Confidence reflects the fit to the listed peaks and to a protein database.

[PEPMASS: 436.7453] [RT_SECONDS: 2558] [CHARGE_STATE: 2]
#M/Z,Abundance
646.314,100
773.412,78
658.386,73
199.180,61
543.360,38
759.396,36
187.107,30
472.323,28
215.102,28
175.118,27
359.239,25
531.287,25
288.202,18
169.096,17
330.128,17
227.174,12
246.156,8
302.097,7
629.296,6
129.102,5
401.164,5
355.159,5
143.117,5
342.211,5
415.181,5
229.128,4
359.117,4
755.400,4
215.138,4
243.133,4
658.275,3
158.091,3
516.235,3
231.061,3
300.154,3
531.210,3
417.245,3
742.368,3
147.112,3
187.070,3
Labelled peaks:
ion	m/z
y(1)-NH3+	158.091
y(1)+	175.118
int DA	187.070
a(2)+	187.107
int IL-CO	199.180
b(2)+	215.102
int IL	227.174
y(2)-NH3+	229.128
int DD	231.061
y(2)+	246.156
int DAI	300.154
int DDA	302.097
b(3)+	330.128
y(3)-NH3+	342.211
y(3)+	359.239
b(4)+	401.164
int DDAI	415.181
y(4)+	472.323
y(5)+	543.360
y(6)+	658.386
y(7)-H2O+	755.400
y(7)+	773.412
Possible identities:
  VDDAILAR [99%]
Chemical formula: C37H65N11O13; Theoretical neutral mass: 871.4763 Da; Precursor mass error: -0.3 ppm; Explained intensity: 66%; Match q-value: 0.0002; Precursor neutral mass: 871.476 Da; Residues the ladder does not order: none

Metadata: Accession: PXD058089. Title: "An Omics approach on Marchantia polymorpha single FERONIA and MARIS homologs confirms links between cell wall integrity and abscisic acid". The sample was prepared from Marchantia polymorpha. The study compares Marchantia polymorpha knock-down mutants of the FERONIA homolog (Mpfer-1) and the MARIS homolog (Mpmri-1) with wild-type Tak-1 and Tak-2 by transcriptomics and proteomics. It asks how these cell wall integrity components regulate defense and abscisic acid responses. Recorded for this sample: run type: fraction series; material: thallus with rhizoids; pooled conditions: Tak-1, Tak-2, Mpfer-1, Mpmri-1; extract: strong cation exchange fractionation; fraction: SCX fraction 6. Proteolytic enzyme: trypsin. MS/MS on Q Exactive Plus, fragmentation by HCD.